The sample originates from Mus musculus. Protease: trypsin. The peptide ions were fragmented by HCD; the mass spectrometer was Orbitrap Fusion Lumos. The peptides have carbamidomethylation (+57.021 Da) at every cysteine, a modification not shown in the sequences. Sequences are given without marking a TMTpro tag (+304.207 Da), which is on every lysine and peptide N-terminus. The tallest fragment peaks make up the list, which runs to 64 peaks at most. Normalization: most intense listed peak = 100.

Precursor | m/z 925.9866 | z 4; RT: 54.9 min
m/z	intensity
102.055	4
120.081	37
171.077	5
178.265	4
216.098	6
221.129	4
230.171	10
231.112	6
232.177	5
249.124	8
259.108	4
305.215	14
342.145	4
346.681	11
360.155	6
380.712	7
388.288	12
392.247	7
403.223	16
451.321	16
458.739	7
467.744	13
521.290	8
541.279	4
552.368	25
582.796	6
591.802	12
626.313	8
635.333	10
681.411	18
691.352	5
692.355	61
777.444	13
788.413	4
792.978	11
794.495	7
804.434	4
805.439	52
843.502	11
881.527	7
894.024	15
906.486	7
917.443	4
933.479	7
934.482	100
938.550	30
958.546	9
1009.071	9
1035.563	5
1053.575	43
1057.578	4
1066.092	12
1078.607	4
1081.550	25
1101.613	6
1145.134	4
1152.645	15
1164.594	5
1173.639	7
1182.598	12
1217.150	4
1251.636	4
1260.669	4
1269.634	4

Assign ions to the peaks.
y1 +K	451.321
y2 +T	552.368
y3 +E	681.411
y4 +L	794.495
y5 +S	881.527
y6 +G	938.550
b1 +S	392.247
b2 +E	521.290
b3 +N	635.333
b4 +G	692.355
b5 +L	805.439
b6 +E	934.482
b7 +F	1081.550
b8 +T	1182.598
b9 +S	1269.634
y7-NH3	1035.563
b5-NH3	788.413
b8-H2O	1164.594
a5	777.444
a6	906.486
int NT	216.098
int FT-CO	221.129
int FT-H2O	231.112
int FT	249.124
E immonium	102.055
F immonium	120.081
tag ion	305.215

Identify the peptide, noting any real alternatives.
SENGLEFTSSGSANTETTKVNGSLETK
How sure: 99%

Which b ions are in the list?
b1, b2, b3, b4, b5, b6, b7, b8 and b9.

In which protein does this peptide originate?
Non-selective voltage-gated ion channel VDAC1 (Vdac1, Q60932), residues 48 to 74.

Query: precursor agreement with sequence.
Taking 925.9888 as the calculated m/z, the error equals -2.4 ppm.

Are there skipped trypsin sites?
Missed cleavages: 1; C-terminal to K19.